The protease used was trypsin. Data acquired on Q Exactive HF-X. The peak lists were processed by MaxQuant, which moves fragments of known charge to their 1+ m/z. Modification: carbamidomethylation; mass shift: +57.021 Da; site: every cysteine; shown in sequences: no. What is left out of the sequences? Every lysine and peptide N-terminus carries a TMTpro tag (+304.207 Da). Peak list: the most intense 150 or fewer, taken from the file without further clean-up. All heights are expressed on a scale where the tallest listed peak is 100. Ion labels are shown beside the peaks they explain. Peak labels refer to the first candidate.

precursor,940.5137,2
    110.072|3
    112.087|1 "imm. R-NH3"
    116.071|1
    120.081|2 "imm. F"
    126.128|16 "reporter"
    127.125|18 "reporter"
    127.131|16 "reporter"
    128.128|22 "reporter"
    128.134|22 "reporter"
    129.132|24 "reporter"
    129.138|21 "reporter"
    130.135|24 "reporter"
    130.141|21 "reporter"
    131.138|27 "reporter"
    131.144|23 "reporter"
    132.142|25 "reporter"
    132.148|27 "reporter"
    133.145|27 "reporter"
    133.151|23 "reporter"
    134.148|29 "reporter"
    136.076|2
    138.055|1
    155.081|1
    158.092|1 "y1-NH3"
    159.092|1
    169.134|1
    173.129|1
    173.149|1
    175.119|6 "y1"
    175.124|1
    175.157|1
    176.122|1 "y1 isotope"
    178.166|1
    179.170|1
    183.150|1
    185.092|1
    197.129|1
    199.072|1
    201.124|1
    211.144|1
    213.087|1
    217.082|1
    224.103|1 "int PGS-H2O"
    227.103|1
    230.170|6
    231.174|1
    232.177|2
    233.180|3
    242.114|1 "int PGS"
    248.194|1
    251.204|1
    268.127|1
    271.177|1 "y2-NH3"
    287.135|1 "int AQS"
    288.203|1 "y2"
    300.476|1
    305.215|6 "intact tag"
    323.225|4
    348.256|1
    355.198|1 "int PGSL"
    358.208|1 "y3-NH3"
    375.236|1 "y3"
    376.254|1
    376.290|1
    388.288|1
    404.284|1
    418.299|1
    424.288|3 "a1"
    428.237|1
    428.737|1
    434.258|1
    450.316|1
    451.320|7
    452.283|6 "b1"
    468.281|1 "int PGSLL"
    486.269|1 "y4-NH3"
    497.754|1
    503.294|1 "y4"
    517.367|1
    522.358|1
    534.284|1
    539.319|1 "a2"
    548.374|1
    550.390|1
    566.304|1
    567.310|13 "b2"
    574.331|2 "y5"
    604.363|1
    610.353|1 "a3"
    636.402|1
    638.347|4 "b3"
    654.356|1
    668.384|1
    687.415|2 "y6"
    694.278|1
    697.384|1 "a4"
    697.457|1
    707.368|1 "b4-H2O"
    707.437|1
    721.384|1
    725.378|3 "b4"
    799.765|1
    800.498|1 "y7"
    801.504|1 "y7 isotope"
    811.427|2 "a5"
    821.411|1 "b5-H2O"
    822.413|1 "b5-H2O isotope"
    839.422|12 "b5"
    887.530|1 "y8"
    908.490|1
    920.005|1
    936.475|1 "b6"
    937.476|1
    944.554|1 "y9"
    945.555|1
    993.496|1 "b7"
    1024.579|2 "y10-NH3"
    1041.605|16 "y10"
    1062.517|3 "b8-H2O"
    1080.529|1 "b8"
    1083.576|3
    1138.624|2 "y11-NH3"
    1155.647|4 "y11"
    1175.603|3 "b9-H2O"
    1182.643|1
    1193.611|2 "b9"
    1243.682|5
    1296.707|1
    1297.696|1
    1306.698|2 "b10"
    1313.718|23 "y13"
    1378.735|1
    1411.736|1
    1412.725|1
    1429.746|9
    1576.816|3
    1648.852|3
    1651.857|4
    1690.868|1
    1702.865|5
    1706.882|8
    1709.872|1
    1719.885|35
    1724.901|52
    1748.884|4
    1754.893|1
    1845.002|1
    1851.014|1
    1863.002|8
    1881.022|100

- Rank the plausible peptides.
  FDASNPGSLLAQSLR (confidence 99%)

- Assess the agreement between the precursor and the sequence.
  Theory gives m/z 940.5135; the error is then +0.2 ppm.

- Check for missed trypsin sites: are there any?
  It has none.